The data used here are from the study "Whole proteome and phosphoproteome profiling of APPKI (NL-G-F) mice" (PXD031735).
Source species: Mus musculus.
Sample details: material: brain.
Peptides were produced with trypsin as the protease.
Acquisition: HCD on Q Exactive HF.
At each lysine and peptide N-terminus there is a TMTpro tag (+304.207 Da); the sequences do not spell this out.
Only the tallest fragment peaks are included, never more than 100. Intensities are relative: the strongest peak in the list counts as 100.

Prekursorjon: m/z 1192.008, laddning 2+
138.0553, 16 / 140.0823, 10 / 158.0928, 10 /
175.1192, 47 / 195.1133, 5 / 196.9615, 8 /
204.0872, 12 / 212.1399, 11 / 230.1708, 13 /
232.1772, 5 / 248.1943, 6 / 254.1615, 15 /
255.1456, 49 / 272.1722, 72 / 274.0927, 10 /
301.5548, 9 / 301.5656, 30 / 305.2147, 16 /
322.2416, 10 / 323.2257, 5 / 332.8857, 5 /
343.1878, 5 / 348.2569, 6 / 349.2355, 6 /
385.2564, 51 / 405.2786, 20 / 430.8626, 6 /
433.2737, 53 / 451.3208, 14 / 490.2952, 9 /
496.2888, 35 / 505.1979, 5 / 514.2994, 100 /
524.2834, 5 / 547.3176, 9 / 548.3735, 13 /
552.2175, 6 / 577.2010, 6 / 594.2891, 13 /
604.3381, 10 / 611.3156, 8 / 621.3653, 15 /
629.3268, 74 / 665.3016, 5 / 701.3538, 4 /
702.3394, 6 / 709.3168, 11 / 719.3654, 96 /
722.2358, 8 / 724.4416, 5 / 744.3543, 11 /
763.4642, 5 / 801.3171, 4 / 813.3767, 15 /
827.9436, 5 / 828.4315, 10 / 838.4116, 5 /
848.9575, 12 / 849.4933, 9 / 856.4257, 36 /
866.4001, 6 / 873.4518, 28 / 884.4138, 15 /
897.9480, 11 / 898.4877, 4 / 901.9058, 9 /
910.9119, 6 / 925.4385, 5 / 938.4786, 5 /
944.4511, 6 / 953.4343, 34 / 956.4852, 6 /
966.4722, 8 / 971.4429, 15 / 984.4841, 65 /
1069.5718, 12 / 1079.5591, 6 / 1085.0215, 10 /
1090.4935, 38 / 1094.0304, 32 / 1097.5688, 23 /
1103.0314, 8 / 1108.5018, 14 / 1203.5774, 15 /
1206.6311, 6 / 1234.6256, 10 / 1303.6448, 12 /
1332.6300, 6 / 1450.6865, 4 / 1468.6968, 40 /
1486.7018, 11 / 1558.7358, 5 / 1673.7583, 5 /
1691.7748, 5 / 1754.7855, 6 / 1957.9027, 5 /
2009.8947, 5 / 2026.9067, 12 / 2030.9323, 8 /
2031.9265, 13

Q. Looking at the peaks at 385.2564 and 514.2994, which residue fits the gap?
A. A residue mass of 129.0426, that of glutamate (E), matches the observed gap of 129.0430.

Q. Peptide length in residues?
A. It contains 18 residues.

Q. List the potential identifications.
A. {"QGGGDHQIHS(ph)AS(ph)DDEIPR": "99%"}

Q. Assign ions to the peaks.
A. 175.12: y1, 272.17: y2, 385.26: y3, 514.30: y4, 629.33: y5, 744.35: y6, 433.27: b1, 490.30: b2, 547.32: b3, 604.34: b4, 719.37: b5, 856.43: b6, 984.48: b7, 1097.57: b8, 1234.63: b9, 158.09: y1-NH3, 254.16: y2-H2O, 255.15: y2-NH3, 496.29: y4-H2O, 611.32: y5-H2O, 813.38: y7-H3PO4, 884.41: y8-H3PO4, 701.35: b5-H2O, 702.34: b5-NH3, 838.41: b6-H2O, 966.47: b7-H2O, 1079.56: b8-H2O, 1303.64: b10-H3PO4, 405.28: a1, 828.43: a6, 956.49: a7, 1069.57: a8, 1206.63: a9, 305.21: cleaved tag

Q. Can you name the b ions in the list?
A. b1, b2, b3, b4, b5, b6, b7, b8 and b9.

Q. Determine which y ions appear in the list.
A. y1, y2, y3, y4, y5 and y6.

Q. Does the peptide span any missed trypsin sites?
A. Count: 0.